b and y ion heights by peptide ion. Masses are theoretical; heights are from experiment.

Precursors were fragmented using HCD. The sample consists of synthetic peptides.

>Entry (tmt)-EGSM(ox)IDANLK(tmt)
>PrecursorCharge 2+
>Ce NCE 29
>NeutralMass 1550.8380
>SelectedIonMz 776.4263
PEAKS
(359.213 29%) [b1+]
(376.276 34%) [y1+]
(416.234 7%) [b2+]
(489.360 12%) [y2+]
(503.266 11%) [b3+]
(603.403 9%) [y3+]
(650.302 10%) [b4+]
(674.440 100%) [y4+]
(763.386 11%) [b5+]
(789.467 23%) [y5+]
(878.413 57%) [b6+]
(902.551 12%) [y6+]
(949.450 7%) [b7+]
(1049.586 6%) [y7+]
(1063.493 8%) [b8+]
(1176.577 12%) [b9+]
(1193.640 16%) [y9+]
$$$$

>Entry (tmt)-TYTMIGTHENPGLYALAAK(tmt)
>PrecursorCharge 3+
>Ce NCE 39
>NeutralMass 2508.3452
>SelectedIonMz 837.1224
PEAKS
(331.218 14%) [b1+]
(376.276 74%) [y1+]
(447.313 88%) [y2+]
(494.281 13%) [b2+]
(518.350 100%) [y3+]
(567.794 27%) [b8++]
(595.329 40%) [b3+]
(631.434 68%) [y4+]
(632.316 79%) [b9++]
(689.337 78%) [b10++]
(702.471 73%) [y5+]
(726.369 80%) [b4+]
(737.864 11%) [b11++]
(766.374 30%) [b12++]
(822.916 14%) [b13++]
(839.453 51%) [b5+]
(865.534 70%) [y6+]
(896.475 78%) [b6+]
(904.448 12%) [b14++]
(978.619 16%) [y7+]
(996.509 7%) [b16++]
(997.523 91%) [b7+]
(1035.640 13%) [y8+]
(1132.693 47%) [y9+]
(1134.582 10%) [b8+]
(1263.624 11%) [b9+]
(1377.667 14%) [b10+]
$$$$

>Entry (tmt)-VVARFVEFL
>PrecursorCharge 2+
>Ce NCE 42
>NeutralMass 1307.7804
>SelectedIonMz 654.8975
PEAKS
(132.102 26%) [y1+]
(279.170 48%) [y2+]
(328.226 74%) [b4++]
(329.239 78%) [b1+]
(401.760 24%) [b5++]
(428.307 70%) [b2+]
(451.295 17%) [b6++]
(499.344 41%) [b3+]
(515.816 100%) [b7++]
(589.350 13%) [b8++]
(802.514 6%) [b5+]
(810.451 7%) [y6+]
(881.488 19%) [y7+]
(901.582 4%) [b6+]
(980.556 44%) [y8+]
(1030.625 11%) [b7+]
$$$$

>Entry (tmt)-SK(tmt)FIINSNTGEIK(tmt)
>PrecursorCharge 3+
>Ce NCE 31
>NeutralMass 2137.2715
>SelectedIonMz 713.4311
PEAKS
(317.202 4%) [b1+]
(337.734 7%) [b2++]
(376.276 59%) [y1+]
(388.739 2%) [y5++]
(411.268 29%) [b3++]
(467.810 100%) [b4++]
(489.360 51%) [y2+]
(524.352 90%) [b5++]
(546.298 1%) [y8++]
(581.373 84%) [b6++]
(602.840 1%) [y9++]
(618.402 19%) [y3+]
(624.889 51%) [b7++]
(675.424 90%) [y4+]
(681.911 84%) [b8++]
(732.435 74%) [b9++]
(760.945 25%) [b10++]
(776.472 50%) [y5+]
(825.467 63%) [b11++]
(882.009 22%) [b12++]
(890.514 30%) [y6+]
(911.546 4%) [y12++]
(934.613 15%) [b4+]
(977.547 34%) [y7+]
(1047.697 17%) [b5+]
(1091.589 45%) [y8+]
(1161.740 10%) [b6+]
(1204.673 24%) [y9+]
(1248.772 4%) [b7+]
(1317.758 3%) [y10+]
(1362.815 4%) [b8+]
(1464.826 2%) [y11+]
(1649.926 1%) [b11+]
$$$$

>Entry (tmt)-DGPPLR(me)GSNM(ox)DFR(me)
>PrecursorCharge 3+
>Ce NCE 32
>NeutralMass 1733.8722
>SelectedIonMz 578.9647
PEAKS
(189.135 5%) [y1+]
(336.203 100%) [y2+]
(345.197 10%) [b1+]
(402.219 6%) [b2+]
(440.266 3%) [b6++]
(499.271 3%) [b3+]
(569.314 3%) [b9++]
(695.848 5%) [y12++]
(700.346 59%) [b11++]
(709.408 4%) [b5+]
(773.880 3%) [b12++]
(856.362 2%) [y7+]
$$$$

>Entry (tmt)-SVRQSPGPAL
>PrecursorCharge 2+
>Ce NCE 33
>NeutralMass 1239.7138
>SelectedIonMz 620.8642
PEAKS
(203.139 3%) [y2+]
(300.192 41%) [y3+]
(317.202 8%) [b1+]
(357.213 9%) [y4+]
(394.235 23%) [b5++]
(416.271 6%) [b2+]
(442.761 4%) [b6++]
(454.266 77%) [y5+]
(462.767 9%) [y9++]
(471.272 30%) [b7++]
(519.798 33%) [b8++]
(555.317 100%) [b9++]
(572.372 13%) [b3+]
(700.430 6%) [b4+]
(787.462 20%) [b5+]
(825.458 5%) [y8+]
(924.526 34%) [y9+]
(941.537 19%) [b7+]
$$$$

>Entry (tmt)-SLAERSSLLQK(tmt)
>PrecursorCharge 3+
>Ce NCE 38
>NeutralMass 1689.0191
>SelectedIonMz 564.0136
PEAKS
(252.671 3%) [y2++]
(309.213 4%) [y3++]
(317.202 24%) [b1+]
(376.276 82%) [y1+]
(393.737 38%) [b5++]
(430.286 22%) [b2+]
(437.253 6%) [b6++]
(480.769 10%) [b7++]
(501.323 41%) [b3+]
(504.334 100%) [y2+]
(530.837 32%) [y7++]
(537.311 16%) [b8++]
(593.853 16%) [b9++]
(595.359 4%) [y8++]
(617.418 66%) [y3+]
(630.366 34%) [b4+]
(630.877 10%) [y9++]
(657.883 21%) [b10++]
(687.419 15%) [y10++]
(730.502 13%) [y4+]
(817.534 9%) [y5+]
(904.567 16%) [y6+]
(960.531 1%) [b7+]
(1073.615 3%) [b8+]
(1186.699 4%) [b9+]
(1314.758 3%) [b10+]
$$$$

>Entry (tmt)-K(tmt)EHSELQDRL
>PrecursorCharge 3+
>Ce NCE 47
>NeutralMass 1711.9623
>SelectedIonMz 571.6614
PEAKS
(132.102 9%) [y1+]
(288.203 100%) [y2+]
(294.218 13%) [b1++]
(358.739 62%) [b2++]
(403.230 7%) [y3+]
(427.268 58%) [b3++]
(470.784 40%) [b4++]
(531.289 32%) [y4+]
(535.306 89%) [b5++]
(587.428 9%) [b1+]
(591.848 16%) [b6++]
(644.373 26%) [y5+]
(655.877 5%) [b7++]
(713.391 24%) [b8++]
(716.471 7%) [b2+]
(773.415 8%) [y6+]
(860.447 24%) [y7+]
(997.506 18%) [y8+]
(1069.604 5%) [b5+]
(1126.549 10%) [y9+]
$$$$

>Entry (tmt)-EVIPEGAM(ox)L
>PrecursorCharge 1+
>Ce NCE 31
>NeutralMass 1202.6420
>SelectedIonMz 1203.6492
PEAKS
(279.137 2%) [y2+]
(359.213 19%) [b1+]
(407.196 1%) [y4+]
(458.281 64%) [b2+]
(571.365 100%) [b3+]
(633.291 28%) [y6+]
(746.375 4%) [y7+]
(797.461 14%) [b5+]
(854.482 8%) [b6+]
(925.519 15%) [b7+]
(1072.555 3%) [b8+]
$$$$

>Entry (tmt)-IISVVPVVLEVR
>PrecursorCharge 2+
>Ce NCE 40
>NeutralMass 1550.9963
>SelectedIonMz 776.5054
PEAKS
(175.119 57%) [y1+]
(274.187 86%) [y2+]
(343.254 100%) [b1+]
(403.230 6%) [y3+]
(456.338 39%) [b2+]
(516.314 6%) [y4+]
(543.370 59%) [b3+]
(642.439 56%) [b4+]
(714.451 2%) [y6+]
(741.507 81%) [b5+]
(811.504 37%) [y7+]
(838.560 2%) [b6+]
(910.572 16%) [y8+]
(937.628 14%) [b7+]
(1009.640 9%) [y9+]
(1036.697 4%) [b8+]
(1096.672 28%) [y10+]
(1149.781 2%) [b9+]
(1209.757 34%) [y11+]
(1278.823 1%) [b10+]
$$$$

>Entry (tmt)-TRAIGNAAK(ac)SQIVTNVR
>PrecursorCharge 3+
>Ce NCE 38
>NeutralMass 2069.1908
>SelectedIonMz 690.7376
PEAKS
(175.119 53%) [y1+]
(244.163 10%) [b2++]
(274.187 9%) [y2+]
(279.682 3%) [b3++]
(294.677 1%) [y5++]
(331.218 3%) [b1+]
(364.734 3%) [b5++]
(388.230 10%) [y3+]
(421.756 39%) [b6++]
(457.274 50%) [b7++]
(487.319 5%) [b2+]
(489.278 49%) [y4+]
(492.793 50%) [b8++]
(558.356 2%) [b3+]
(577.846 100%) [b9++]
(588.346 81%) [y5+]
(621.362 43%) [b10++]
(685.391 99%) [b11++]
(701.430 71%) [y6+]
(728.462 6%) [b5+]
(741.933 26%) [b12++]
(791.467 7%) [b13++]
(829.489 37%) [y7+]
(841.991 3%) [b14++]
(842.505 11%) [b6+]
(870.497 4%) [y16++]
(899.013 5%) [b15++]
(913.542 15%) [b7+]
(916.521 87%) [y8+]
(948.547 9%) [b16++]
(984.579 35%) [b8+]
(1086.627 28%) [y9+]
(1154.684 7%) [b9+]
(1157.664 11%) [y10+]
(1228.701 5%) [y11+]
(1241.716 5%) [b10+]
(1369.775 2%) [b11+]
$$$$